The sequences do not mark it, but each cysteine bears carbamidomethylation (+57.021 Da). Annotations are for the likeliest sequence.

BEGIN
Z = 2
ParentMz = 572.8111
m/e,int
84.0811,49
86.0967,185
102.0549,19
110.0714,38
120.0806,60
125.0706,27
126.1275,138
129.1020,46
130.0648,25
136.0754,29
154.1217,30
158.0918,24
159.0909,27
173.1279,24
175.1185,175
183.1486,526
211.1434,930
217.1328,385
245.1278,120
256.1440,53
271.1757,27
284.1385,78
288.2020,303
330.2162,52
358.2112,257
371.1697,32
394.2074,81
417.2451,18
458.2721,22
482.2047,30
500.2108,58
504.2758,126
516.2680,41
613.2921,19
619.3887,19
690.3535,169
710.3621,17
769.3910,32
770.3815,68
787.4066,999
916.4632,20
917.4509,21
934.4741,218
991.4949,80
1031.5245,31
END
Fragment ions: 175.12 is y1 +R; 288.20 is y2 +L; 417.25 is y3 +E; 934.47 is y7; 1031.52 is y8 +P; 516.27 is y8^2+; 211.14 is b2 +LP; 158.09 is y1-17; 271.18 is y2-17; 916.46 is y7-18; 917.45 is y7-17; 710.36 is b6-18; 183.15 is a2; 86.10 is immonium L/I; 102.05 is immonium E
Call: LPTMERELR
Posterior probability: 0.98
Modifications: none
Theoretical neutral mass: 1143.6070 Da
Mass error: +0.5 ppm
Share of listed intensity explained: 45%
Backbone bonds with an ion: 5 of 8
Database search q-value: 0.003
Order not fixed by the main ion series: T3-R6

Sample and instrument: The digesting enzyme was trypsin.